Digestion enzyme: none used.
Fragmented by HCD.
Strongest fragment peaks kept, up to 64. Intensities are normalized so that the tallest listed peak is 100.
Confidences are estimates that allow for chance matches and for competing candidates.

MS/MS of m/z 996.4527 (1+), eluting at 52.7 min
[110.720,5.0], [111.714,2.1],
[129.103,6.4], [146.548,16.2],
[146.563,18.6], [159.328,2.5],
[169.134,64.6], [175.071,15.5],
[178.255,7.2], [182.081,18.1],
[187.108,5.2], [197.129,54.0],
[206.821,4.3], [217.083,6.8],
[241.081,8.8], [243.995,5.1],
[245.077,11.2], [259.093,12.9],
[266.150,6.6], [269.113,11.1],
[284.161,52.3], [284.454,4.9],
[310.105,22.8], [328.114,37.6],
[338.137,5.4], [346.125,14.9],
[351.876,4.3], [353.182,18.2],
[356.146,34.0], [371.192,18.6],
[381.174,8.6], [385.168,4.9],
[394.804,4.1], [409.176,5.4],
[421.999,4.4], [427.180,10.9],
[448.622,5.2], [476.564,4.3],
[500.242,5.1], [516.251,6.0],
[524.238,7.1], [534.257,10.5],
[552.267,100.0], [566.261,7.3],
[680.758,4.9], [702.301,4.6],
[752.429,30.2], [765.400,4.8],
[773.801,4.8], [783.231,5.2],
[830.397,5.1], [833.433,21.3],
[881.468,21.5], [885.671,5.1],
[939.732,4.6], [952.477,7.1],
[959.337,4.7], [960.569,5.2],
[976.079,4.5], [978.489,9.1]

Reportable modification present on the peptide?
Negative.

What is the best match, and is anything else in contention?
{"EESVPVSSY": "99%"}

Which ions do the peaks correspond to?
y5 at 552.27 | internal-SVP at 284.16 | y3 at 356.15 | internal-PVSS at 371.19 | y1 at 182.08 | b3 at 346.13 | b2 at 259.09 | y2 at 269.11 | b4-18 at 427.18 | y5-18 at 534.26 | b5-18 at 524.24 | internal-SVP-18 at 266.15 | y3-18 at 338.14

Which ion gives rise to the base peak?
The signal at m/z 552.267 corresponds to y5, namely the last 5 residues (PVSSY), charge 1+.